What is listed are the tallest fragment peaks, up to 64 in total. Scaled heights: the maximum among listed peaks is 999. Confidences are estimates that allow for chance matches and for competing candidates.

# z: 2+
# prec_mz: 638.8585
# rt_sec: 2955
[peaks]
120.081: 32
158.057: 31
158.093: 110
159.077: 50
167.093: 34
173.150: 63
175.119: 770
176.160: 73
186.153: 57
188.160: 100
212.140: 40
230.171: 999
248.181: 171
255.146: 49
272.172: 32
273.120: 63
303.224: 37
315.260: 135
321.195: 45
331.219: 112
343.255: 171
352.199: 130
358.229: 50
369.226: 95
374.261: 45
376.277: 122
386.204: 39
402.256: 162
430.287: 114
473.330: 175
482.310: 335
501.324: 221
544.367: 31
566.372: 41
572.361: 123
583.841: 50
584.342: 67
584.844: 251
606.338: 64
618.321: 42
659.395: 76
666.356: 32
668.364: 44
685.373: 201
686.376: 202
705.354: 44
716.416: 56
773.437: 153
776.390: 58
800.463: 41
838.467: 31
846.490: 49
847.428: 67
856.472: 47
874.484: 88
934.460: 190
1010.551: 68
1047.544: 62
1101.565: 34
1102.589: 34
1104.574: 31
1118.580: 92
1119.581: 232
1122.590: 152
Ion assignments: 175.12 y1 +R; 618.32 y6; 705.35 y7 +S; 776.39 y8 +A; 847.43 y9 +A; 934.46 y10 +S; 343.26 b1 +(+229.16)-L; 430.29 b2 +S; 501.32 b3 +A; 572.36 b4 +A; 659.40 b5 +S; 716.42 b6 +G; 773.44 b7 +G; 874.48 b8 +T; 1102.59 b10 +LD; 158.09 y1-NH3; 273.12 y2-NH3; 386.20 y3-NH3; 856.47 b8-H2O; 315.26 a1; 473.33 a3; 544.37 a4; 846.49 a8; 230.17 tag ion
Match: (+229.16)-LSAASGGTLDR
Assignment confidence: 99%
Alternative assignments: n/a
Elemental formula: C50[13C]4H94N15[15N]O19
Monoisotopic mass: 1275.6986 Da
Error: +3.0 ppm
Share of listed intensity explained: 52%
Cleavages seen: 9 of 10
Protein's organism: Mus musculus
Measured neutral mass: 1275.702 Da
Stretches of unproven order: L9-D10

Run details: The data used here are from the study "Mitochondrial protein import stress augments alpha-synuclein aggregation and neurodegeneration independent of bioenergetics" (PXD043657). Taxon: Mus musculus. Recorded for this sample: material: spinal cord, Triton X-100 insoluble fraction; extract: 0.5% Triton X-100 insoluble fraction. Digest: trypsin. Instrument: Orbitrap Fusion Lumos.